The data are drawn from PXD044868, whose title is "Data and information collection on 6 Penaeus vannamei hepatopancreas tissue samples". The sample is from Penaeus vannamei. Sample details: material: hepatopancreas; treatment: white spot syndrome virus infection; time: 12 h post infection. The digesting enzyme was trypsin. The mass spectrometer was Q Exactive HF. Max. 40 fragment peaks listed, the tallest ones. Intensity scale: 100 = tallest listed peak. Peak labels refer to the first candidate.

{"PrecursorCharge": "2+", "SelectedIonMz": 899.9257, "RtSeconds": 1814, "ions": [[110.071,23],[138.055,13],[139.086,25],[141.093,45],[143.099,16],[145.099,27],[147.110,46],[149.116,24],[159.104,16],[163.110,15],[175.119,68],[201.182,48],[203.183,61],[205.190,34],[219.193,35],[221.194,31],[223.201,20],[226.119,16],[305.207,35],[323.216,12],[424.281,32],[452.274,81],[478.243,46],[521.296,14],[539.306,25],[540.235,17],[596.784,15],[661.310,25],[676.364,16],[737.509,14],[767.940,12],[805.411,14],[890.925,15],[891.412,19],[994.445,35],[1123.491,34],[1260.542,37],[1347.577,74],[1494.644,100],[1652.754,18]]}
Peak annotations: 175.12 = y1 +R, 478.24 = y4 +MTA, 994.45 = y8, 1123.49 = y9 +E, 1260.54 = y10 +H, 1347.58 = y11 +S, 452.27 = b1 +[iTRAQ8plex]-F, 539.31 = b2 +S, 676.36 = b3 +H, 805.41 = b4 +E, 596.78 = b7 2+ +C[Carbamidomethyl]NL, 661.31 = b8 2+ +E, 521.30 = b2-H2O, 424.28 = a1, 890.93 = precursor-H2O 2+, 891.41 = precursor-NH3 2+, 110.07 = H immonium
Matches: {"[iTRAQ8plex]-FSHEC[Carbamidomethyl]NLEMTAR": "99%"}
Error: -4.2 ppm
Bond coverage: 7 of 11
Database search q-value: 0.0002
Protein match: Angiotensin-converting enzyme (C7M84_002895, A0A3R7PPB7)
Protein's organism: Penaeus vannamei
Order not shown by the fragments: C5-L7, M9-A11